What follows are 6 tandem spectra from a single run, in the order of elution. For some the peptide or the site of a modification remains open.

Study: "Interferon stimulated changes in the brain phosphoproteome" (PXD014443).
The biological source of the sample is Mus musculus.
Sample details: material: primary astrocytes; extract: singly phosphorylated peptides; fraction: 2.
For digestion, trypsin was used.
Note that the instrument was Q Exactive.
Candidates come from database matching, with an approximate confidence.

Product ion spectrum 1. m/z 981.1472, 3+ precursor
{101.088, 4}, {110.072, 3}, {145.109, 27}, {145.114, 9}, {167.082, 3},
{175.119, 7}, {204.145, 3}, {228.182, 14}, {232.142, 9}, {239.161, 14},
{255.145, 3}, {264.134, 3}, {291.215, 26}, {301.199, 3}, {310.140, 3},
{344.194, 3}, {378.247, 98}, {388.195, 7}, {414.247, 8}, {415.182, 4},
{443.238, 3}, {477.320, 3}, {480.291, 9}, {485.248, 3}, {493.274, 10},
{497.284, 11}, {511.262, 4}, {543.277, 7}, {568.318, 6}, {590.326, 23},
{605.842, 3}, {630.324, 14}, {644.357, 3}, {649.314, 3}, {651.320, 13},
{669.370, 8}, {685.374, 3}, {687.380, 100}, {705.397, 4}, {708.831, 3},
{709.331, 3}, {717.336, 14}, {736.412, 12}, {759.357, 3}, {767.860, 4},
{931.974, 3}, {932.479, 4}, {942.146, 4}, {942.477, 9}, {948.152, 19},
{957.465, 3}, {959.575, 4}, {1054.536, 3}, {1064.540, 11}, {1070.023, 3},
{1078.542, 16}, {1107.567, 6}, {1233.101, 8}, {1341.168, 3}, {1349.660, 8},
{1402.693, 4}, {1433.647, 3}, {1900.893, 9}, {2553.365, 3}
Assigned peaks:
- y1 +K[iTRAQ4plex], 291.215
- y2 +S, 378.247
- y3 +D, 493.274
- y4 +P, 590.326
- y5 +P, 687.380
- y5^2, 344.194
- y6 +K[iTRAQ4plex], 959.575
- y6^2, 480.291
- y10^2, 705.397
- b1 +[iTRAQ4plex]-S, 232.142
- y5-H2O, 669.370
- b3-H3PO4, 414.247
- b5-H3PO4, 630.324
- b12-H3PO4^2, 717.336
- b13-H3PO4^2, 767.860
- b17-H3PO4^2, 1078.542
- b20-H3PO4^2, 1233.101
- a1, 204.145
- prec-H3PO4^3, 948.152
- int(PPD), 310.140
- cleaved tag, 145.109
Candidate: [iTRAQ4plex]-SLS[Phospho]TDTSRQESDTVSYK[iTRAQ4plex]PPDSK[iTRAQ4plex] isolated at M+1, probability 0.80; else [iTRAQ4plex]-SLST[Phospho]DTSRQESDTVSYK[iTRAQ4plex]PPDSK[iTRAQ4plex] isolated at M+1, probability 0.10
Too few site-determining ions to place the modification firmly.

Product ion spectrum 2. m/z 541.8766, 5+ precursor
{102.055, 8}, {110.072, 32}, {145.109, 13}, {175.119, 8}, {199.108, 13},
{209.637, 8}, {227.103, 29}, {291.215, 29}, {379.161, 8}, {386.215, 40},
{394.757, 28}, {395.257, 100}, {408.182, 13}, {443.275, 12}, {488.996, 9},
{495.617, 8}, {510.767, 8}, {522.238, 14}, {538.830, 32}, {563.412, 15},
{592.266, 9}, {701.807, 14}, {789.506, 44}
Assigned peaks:
- y1 +K[iTRAQ4plex], 291.215
- y2 +K[iTRAQ4plex], 563.412
- y4 +PE, 789.506
- y4^2, 395.257
- y7^2 +STV, 538.830
- b6^2, 408.182
- b8^2 +LD, 522.238
- b12^2, 701.807
- b3-H3PO4, 386.215
- b10-H2O^2, 592.266
- int(PE-CO), 199.108
- int(PE), 227.103
- E immonium, 102.055
- H immonium, 110.072
- cleaved tag, 145.109
Candidate: [iTRAQ4plex]-ATS[Phospho]PPHLDGTSNPESTVPEK[iTRAQ4plex]K[iTRAQ4plex] isolated at M+1, probability 0.75; else [iTRAQ4plex]-AT[Phospho]SPPHLDGTSNPESTVPEK[iTRAQ4plex]K[iTRAQ4plex] isolated at M+1, probability 0.10
Too few site-determining ions to place the modification firmly.

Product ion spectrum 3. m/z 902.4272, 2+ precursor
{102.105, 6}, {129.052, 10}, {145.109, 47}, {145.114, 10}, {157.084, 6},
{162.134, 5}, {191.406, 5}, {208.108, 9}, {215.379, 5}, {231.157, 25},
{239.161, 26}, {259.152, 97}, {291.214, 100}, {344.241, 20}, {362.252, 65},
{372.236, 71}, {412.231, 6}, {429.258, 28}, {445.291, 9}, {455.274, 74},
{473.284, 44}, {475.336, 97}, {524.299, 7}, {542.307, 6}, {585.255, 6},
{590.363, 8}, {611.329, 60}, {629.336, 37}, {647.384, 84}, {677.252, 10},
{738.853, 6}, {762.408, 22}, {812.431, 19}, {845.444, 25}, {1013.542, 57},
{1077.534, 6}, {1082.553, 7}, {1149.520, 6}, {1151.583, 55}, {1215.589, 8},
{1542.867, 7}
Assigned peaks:
- y1 +K[iTRAQ4plex], 291.214
- y2 +A, 362.252
- y3 +L, 475.336
- y4 +D, 590.363
- y5 +G, 647.384
- y6 +N[Deamidated], 762.408
- y9 +PAM[Oxidation], 1077.534
- b1 +[iTRAQ4plex]-N, 259.152
- b2 +L, 372.236
- b3 +T, 473.284
- y7-CH4SO, 845.444
- y9-CH4SO, 1013.542
- b3-H2O, 455.274
- b4-H3PO4, 542.307
- b5-H3PO4, 629.336
- a1, 231.157
- a2, 344.241
- a3, 445.291
- cleaved tag, 145.109
Candidate: [iTRAQ4plex]-NLTS[Phospho]SPAM[Oxidation]N[Deamidated]GDLAK[iTRAQ4plex], probability 0.90
PTMs: an iTRAQ 4-plex tag on the N-terminus, phosphorylation on S4, oxidation on M8, deamidation on N9 and an iTRAQ 4-plex tag on K14; Bonds covered: 10 of 13

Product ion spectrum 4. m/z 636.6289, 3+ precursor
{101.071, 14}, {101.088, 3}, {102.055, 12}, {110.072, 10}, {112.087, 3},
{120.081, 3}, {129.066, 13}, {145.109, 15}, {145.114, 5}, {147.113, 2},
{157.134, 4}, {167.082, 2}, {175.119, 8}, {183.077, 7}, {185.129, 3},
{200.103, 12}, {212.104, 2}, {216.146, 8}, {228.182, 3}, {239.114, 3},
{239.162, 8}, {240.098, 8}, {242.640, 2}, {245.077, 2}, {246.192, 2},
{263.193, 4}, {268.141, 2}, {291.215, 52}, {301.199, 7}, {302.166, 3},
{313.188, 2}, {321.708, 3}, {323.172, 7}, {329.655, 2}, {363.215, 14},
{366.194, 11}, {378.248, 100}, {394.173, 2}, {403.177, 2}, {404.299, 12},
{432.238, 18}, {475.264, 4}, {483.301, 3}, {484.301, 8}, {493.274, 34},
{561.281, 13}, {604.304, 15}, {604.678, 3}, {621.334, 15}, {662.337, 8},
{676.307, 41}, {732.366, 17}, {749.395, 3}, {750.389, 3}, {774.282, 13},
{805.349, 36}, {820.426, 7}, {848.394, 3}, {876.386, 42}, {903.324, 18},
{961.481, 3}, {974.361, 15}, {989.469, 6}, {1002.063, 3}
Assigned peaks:
- y1 +K[iTRAQ4plex], 291.215
- y2 +S, 378.248
- y3 +D, 493.274
- y4 +Q, 621.334
- y5 +Q, 749.395
- y6 +A, 820.426
- b1 +[iTRAQ4plex]-A, 216.146
- b2 +F, 363.215
- b5 +S[Phospho]ED, 774.282
- b6 +E, 903.324
- b7 +A, 974.361
- y3-H2O, 475.264
- y4-NH3, 604.304
- y4-H2O^2, 302.166
- y5-NH3, 732.366
- y5-H2O^2, 366.194
- b3-H3PO4, 432.238
- b4-H3PO4, 561.281
- b5-H3PO4, 676.307
- b6-H3PO4, 805.349
- b7-H3PO4, 876.386
- b8-H3PO4, 989.469
- int(AL-CO), 157.134
- int(AL), 185.129
- int(AQ), 200.103
- int(ED), 245.077
- int(LAQ), 313.188
- Q immonium, 101.071
- E immonium, 102.055
- F immonium, 120.081
- cleaved tag, 145.109
Candidate: [iTRAQ4plex]-AFS[Phospho]EDEALAQQDSK[iTRAQ4plex] isolated at M+1, probability 0.99
PTMs: an iTRAQ 4-plex tag on the N-terminus, phosphorylation on S3 and an iTRAQ 4-plex tag on K14; Bonds covered: 11 of 13; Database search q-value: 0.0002

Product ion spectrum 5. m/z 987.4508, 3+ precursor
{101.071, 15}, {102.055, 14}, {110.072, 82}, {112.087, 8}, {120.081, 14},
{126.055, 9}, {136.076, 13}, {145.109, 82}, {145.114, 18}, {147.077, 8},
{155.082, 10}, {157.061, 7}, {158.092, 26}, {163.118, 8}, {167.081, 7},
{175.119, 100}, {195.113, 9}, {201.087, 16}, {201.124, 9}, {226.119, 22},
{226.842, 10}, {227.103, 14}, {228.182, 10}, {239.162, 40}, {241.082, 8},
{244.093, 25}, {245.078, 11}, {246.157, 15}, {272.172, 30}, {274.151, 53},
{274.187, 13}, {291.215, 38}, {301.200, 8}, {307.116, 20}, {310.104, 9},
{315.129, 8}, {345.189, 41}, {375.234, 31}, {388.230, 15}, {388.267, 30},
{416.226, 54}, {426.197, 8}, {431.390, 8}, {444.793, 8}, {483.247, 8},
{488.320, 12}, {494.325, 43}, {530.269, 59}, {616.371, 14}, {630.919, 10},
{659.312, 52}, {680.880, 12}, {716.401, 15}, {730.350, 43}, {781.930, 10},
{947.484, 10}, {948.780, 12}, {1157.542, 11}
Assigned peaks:
- y1 +R, 175.119
- y2 +V, 274.187
- y3 +T, 375.234
- y4 +I, 488.320
- y6^2 +K[iTRAQ4plex]Q, 444.793
- y7^2 +V, 494.325
- y10^2 +EED, 680.880
- y11^2 +A, 716.401
- b1 +[iTRAQ4plex]-E, 274.151
- b2 +A, 345.189
- b3 +A, 416.226
- b4 +N, 530.269
- b5 +E, 659.312
- b6 +A, 730.350
- y1-NH3, 158.092
- a1, 246.157
- a3, 388.230
- int(EA), 201.087
- int(TV), 201.124
- int(NE), 244.093
- int(DE), 245.078
- int(ANE), 315.129
- Q immonium, 101.071
- E immonium, 102.055
- R-NH3 immonium, 112.087
- cleaved tag, 145.109
Candidate: [iTRAQ4plex]-EAANEAGDS[Phospho]SQDEAEEDVK[iTRAQ4plex]QITVR isolated at M+1, probability 0.65; else [iTRAQ4plex]-EAANEAGDSS[Phospho]QDEAEEDVK[iTRAQ4plex]QITVR isolated at M+1, probability 0.25
Too few site-determining ions to place the modification firmly.

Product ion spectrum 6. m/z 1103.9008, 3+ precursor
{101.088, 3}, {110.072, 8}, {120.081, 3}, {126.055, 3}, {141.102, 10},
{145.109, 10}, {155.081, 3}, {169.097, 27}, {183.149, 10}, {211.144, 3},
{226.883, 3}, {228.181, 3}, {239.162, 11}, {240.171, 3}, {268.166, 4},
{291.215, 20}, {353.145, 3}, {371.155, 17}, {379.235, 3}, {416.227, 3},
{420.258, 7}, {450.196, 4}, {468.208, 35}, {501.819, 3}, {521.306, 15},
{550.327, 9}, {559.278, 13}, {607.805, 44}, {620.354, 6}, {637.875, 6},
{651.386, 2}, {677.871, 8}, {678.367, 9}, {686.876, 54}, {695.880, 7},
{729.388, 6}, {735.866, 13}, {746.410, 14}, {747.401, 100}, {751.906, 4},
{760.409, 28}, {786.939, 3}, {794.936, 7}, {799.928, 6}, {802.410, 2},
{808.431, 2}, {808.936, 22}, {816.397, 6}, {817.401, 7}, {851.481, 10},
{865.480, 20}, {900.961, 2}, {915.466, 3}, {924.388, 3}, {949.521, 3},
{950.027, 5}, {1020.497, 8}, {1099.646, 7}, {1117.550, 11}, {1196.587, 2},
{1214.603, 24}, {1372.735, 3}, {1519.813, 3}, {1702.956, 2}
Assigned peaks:
- y1 +K[iTRAQ4plex], 291.215
- y2 +E, 420.258
- y3 +T, 521.306
- y5 +PE, 747.401
- y8 +GTD, 1020.497
- y9 +P, 1117.550
- y9^2, 559.278
- y10 +P, 1214.603
- y10^2, 607.805
- b10^2, 735.866
- y5-H2O, 729.388
- y10-H2O, 1196.587
- b7-H3PO4, 1099.646
- b7-H3PO4^2, 550.327
- b10-H3PO4, 1372.735
- b10-H3PO4^2, 686.876
- b11-H3PO4, 1519.813
- b11-H3PO4^2, 760.409
- b12-H3PO4^2, 808.936
- b13-H3PO4^2, 865.480
- b15-H3PO4^2, 949.521
- int(PA-CO), 141.102
- int(PG), 155.081
- int(PA), 169.097
- int(PI-CO), 183.149
- int(PI), 211.144
- int(PAV), 268.166
- int(PGTD), 371.155
- int(PIPA), 379.235
- int(PPGTD), 468.208
- F immonium, 120.081
- cleaved tag, 145.109
- b15-H3PO4^2+i, 950.027
Candidate: [iTRAQ4plex]-NK[iTRAQ4plex]LTRES[Phospho]GTDFPIPAVPPGTDPETEK[iTRAQ4plex] isolated at M+1, probability 0.70; else [iTRAQ4plex]-NK[iTRAQ4plex]LT[Phospho]RESGTDFPIPAVPPGTDPETEK[iTRAQ4plex] isolated at M+1, probability 0.30
Too few site-determining ions to place the modification firmly.